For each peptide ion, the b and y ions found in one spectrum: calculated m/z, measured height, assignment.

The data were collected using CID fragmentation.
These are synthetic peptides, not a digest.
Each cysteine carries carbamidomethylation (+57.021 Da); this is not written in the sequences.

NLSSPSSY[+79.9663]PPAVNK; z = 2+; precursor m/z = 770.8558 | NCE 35
228.134/7 [b2]|261.156/8 [y2]|315.166/4 [b3]|360.224/6 [y3]|402.198/7 [b4]
478.218/2 [y8^2]|499.251/2 [b5]|521.734/2 [y9^2]|528.314/6 [y5]|570.260/57 [y10^2]
586.283/3 [b6]|613.776/29 [y11^2]|625.367/66 [y6]|657.292/30 [y12^2]|673.315/7 [b7]
713.834/15 [y13^2]|868.396/10 [y7]|916.345/24 [b8]|955.428/7 [y8]|1013.398/2 [b9]
1042.460/11 [y9]|1110.450/1 [b10]|1139.513/100 [y10]|1181.487/8 [b11]|1226.545/26 [y11]
1280.556/17 [b12]|1313.577/22 [y12]|1394.599/5 [b13]

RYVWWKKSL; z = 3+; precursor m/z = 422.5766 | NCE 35
132.102/18 [y1]|219.134/12 [y2]|303.163/21 [b4^2]|320.172/21 [b2]|331.205/18 [y5^2]
347.229/30 [y3]|396.203/9 [b5^2]|475.324/64 [y4]|524.298/100 [b7^2]|567.814/45 [b8^2]
605.319/70 [b4]|661.403/45 [y5]|791.399/24 [b5]|847.482/3 [y6]|919.494/39 [b6]

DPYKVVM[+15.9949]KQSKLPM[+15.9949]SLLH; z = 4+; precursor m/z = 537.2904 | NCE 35
156.077/2 [y1]|357.186/10 [y6^2]|390.550/2 [y10^3]|433.248/7 [y11^3]|469.277/5 [y4]
477.776/2 [y8^2]|489.260/5 [b8^2]|504.245/14 [b4]|510.950/5 [b13^3]|515.283/5 [y13^3]
521.292/100 [y9^2]|548.305/5 [y14^3]|585.321/10 [y10^2]|591.004/17 [y15^3]|603.314/2 [b5]
626.667/7 [b16^3]|645.358/19 [y16^3]|649.368/12 [y11^2]|664.362/7 [b17^3]|713.365/5 [y6]
717.395/5 [b12^2]|849.417/2 [b7]

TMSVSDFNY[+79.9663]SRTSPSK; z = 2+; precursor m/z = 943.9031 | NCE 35
320.127/5 [b3]|331.198/11 [y3]|418.230/5 [y4]|419.196/2 [b4]|503.224/4 [y8^2]
506.228/3 [b5]|519.277/8 [y5]|560.245/2 [y9^2]|621.255/7 [b6]|633.779/22 [y10^2]
675.378/9 [y6]|684.768/2 [b11^2]|691.293/8 [y11^2]|734.809/50 [y12^2]|762.410/36 [y7]
768.323/5 [b7]|778.808/10 [b13^2]|784.343/24 [y13^2]|827.859/100 [y14^2]|870.850/31 [b15^2]
882.366/7 [b8]|893.379/15 [y15^2]|1005.440/24 [y8]|1119.483/38 [y9]|1125.396/8 [b9]
1212.428/5 [b10]|1266.551/69 [y10]|1368.529/6 [b11]|1381.578/27 [y11]|1468.610/42 [y12]
1469.577/16 [b12]|1556.609/14 [b13]|1567.679/3 [y13]|1654.711/7 [y14]|1740.693/2 [b15]